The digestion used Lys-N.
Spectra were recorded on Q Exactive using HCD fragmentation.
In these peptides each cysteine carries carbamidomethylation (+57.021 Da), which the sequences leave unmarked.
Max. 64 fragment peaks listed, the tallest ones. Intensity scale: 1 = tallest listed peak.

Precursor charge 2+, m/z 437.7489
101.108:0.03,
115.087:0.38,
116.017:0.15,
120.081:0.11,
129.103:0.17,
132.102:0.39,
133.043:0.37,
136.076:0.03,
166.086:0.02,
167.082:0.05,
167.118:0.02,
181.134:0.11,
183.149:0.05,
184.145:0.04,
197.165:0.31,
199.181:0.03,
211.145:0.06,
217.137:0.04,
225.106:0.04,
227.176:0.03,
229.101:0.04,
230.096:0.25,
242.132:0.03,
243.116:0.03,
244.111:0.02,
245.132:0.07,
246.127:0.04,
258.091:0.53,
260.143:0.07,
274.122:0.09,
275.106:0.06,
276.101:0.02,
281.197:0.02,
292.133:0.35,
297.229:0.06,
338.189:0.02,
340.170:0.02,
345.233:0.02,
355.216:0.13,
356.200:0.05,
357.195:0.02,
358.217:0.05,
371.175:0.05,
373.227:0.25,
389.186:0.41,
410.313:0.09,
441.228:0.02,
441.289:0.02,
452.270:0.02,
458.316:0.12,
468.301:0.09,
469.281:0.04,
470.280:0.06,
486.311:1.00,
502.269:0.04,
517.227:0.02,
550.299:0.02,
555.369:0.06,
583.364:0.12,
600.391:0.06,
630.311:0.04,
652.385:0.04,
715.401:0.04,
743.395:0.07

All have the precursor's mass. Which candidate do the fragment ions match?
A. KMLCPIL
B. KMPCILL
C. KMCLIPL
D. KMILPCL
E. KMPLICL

Result: D, KMILPCL.

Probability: 99%
Interpreted peaks: 101.108 [a1], 132.102 [y1], 133.043 [imm C(cam)], 183.149 [int(LP-CO)], 199.181 [int(IL-CO)], 211.145 [int(LP)], 217.137 [int(MI-CO)], 227.176 [int(IL)], 230.096 [int(PC-CO)], 242.132 [b2-H2O], 243.116 [b2-NH3], 245.132 [int(MI)], 258.091 [int(PC)], 260.143 [b2], 274.122 [y2-H2O], 292.133 [y2], 345.233 [a3], 355.216 [b3-H2O], 356.200 [b3-NH3], 358.217 [int(MIL)], 371.175 [y3-H2O], 373.227 [b3], 389.186 [y3], 458.316 [a4], 468.301 [b4-H2O], 469.281 [b4-NH3], 486.311 [b4], 502.269 [y4], 555.369 [a5], 583.364 [b5], 715.401 [a6], 743.395 [b6]